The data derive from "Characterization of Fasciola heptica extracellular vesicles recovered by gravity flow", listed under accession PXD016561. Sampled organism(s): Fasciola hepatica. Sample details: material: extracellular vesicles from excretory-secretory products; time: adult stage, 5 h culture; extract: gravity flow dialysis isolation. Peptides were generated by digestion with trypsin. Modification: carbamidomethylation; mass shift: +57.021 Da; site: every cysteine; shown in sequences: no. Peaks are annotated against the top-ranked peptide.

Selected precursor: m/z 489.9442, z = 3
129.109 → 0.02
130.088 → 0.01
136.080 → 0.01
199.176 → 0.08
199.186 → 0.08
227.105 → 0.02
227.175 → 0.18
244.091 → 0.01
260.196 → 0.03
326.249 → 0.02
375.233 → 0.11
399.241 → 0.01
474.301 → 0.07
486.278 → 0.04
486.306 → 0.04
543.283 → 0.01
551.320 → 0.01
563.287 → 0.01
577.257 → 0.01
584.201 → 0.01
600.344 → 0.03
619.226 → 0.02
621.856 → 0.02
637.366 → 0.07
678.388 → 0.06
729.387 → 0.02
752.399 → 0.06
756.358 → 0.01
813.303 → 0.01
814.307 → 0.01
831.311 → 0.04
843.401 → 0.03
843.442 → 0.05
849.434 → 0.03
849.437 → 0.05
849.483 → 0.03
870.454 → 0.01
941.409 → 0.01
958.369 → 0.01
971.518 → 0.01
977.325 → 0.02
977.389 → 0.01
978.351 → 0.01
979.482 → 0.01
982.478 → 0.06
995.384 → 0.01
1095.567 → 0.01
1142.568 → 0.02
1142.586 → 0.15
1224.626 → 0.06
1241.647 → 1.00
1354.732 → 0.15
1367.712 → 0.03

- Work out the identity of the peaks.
  260.196 [y2 +LK] | 600.344 [y5 +NPE] | 729.387 [y6 +E] | 971.518 [y8 +KN] | 543.283 [y9++ +N] | 1142.586 [y10 +G] | 1241.647 [y11 +V] | 1354.732 [y12 +L] | 227.175 [b2 +IL] | 326.249 [b3 +V] | 130.088 [y1-NH3] | 563.287 [y10-NH3++] | 1224.626 [y11-NH3] | 227.105 [int PE] | 244.091 [int NE]

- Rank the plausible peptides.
  - ILVGNKNENPELK, probability 0.99